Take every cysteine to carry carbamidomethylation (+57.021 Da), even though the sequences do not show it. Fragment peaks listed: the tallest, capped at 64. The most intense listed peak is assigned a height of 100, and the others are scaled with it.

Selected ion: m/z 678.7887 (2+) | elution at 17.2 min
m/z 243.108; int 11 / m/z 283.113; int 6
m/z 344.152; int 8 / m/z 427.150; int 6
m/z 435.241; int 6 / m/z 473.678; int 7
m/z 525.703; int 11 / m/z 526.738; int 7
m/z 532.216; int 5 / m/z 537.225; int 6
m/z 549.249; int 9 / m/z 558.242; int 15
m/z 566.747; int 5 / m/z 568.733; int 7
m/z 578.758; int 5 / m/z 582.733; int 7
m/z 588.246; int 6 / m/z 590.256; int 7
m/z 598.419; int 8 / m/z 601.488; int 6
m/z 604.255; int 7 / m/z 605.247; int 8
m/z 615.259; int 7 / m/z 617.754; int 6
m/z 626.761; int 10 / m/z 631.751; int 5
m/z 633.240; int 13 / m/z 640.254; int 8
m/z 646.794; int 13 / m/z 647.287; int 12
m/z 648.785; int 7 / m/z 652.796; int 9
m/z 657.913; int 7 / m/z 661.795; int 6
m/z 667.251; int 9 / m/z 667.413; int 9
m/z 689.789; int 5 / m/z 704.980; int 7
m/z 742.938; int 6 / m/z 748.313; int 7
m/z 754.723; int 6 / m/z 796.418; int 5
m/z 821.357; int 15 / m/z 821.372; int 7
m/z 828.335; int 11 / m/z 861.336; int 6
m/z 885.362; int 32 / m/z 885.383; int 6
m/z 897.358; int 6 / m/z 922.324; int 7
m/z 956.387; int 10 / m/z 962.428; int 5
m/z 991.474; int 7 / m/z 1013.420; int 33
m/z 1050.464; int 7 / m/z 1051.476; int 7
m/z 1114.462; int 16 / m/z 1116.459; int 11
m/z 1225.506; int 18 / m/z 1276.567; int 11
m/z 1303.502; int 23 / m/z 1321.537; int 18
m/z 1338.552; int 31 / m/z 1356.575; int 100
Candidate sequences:
* NQTGAGMM(ox)DCKK - tentative, 55%
* NQTGAGM(ox)MDCKK - tentative, 45%
These differ only in where the modification sits.
Observed mass: 1355.563 Da
Assignments (first sequence):
* 243.108 = b2
* 344.152 = b3
* 435.241 = y3
* 821.357 = y7-64
* 828.335 = y6
* 885.362 = y7
* 922.324 = b9
* 956.387 = y8
* 1013.420 = y9
* 1050.464 = y10-64
* 1051.476 = y10-64 isotope
* 1114.462 = y10
* 1225.506 = y11-17

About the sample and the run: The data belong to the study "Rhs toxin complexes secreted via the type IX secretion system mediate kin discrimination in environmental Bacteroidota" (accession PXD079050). Source species: Chryseobacterium nematophagum. Enzyme: trypsin. Data acquired on timsTOF HT.